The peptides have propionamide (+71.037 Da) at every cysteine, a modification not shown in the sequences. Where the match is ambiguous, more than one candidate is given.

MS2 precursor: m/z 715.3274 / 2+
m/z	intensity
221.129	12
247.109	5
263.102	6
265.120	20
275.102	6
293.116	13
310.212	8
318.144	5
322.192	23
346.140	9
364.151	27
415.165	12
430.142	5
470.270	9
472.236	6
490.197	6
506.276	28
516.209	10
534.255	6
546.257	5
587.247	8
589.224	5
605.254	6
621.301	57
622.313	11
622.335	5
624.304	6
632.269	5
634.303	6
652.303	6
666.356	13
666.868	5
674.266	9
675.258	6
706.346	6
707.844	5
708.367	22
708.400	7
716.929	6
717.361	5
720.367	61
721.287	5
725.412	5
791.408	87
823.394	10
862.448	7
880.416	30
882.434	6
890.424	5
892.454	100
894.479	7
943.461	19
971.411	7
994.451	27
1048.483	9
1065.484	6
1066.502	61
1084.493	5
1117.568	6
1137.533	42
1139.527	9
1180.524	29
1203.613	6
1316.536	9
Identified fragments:
| m/z | ion |
|---|---|
| 506.276 | y4 |
| 621.301 | y5 +D |
| 720.367 | y6 +V |
| 791.408 | y7 +A |
| 892.454 | y8 +T |
| 1066.502 | y9 +C |
| 1137.533 | y10 +A |
| 293.116 | b2 +EY |
| 364.151 | b3 +A |
| 1048.483 | y9-H2O |
| 275.102 | b2-H2O |
| 346.140 | b3-H2O |
| 265.120 | a2 |
Interpretation: EYACTAVDMISR
Probability: 0.99
Modifications: only the fixed ones
Elemental formula: C59H96N16O21S2
Calculated mass: 1428.6377 Da
Precursor error: +1.8 ppm
Matched intensity: 53%
Species: Homo sapiens
Order not shown by the fragments: E1-Y2, M9-R12

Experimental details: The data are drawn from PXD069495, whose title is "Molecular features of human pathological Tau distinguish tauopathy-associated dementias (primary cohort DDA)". The sample was sourced from Homo sapiens. Conditions of this sample: material: cerebral cortex; clinical group: Alzheimer disease; extract: sarkosyl-insoluble fraction. The protease here was trypsin. Instrument for these spectra: timsTOF Pro.